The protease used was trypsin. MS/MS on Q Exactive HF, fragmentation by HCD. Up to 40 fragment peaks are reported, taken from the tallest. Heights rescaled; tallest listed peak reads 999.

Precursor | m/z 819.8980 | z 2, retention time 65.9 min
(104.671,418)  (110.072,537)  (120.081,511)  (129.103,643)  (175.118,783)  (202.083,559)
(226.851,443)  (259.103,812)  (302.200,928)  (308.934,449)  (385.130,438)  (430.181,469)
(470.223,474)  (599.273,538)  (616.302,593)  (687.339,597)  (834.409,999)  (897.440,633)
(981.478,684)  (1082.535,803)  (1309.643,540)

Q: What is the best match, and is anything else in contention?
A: SNGAGGLTFFAPQESR [0.99]

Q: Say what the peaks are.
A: y7 at 834.409, b3 at 259.103, y9 at 1082.535, y1 at 175.118, y8 at 981.478, y6 at 687.339, y5 at 616.302, b2 at 202.083, y12 at 1309.643, y5-NH3 at 599.273, immonium F at 120.081

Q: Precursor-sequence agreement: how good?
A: Calculation gives m/z 819.8972, hence an error of +1.0 ppm.

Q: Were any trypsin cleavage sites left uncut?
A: No.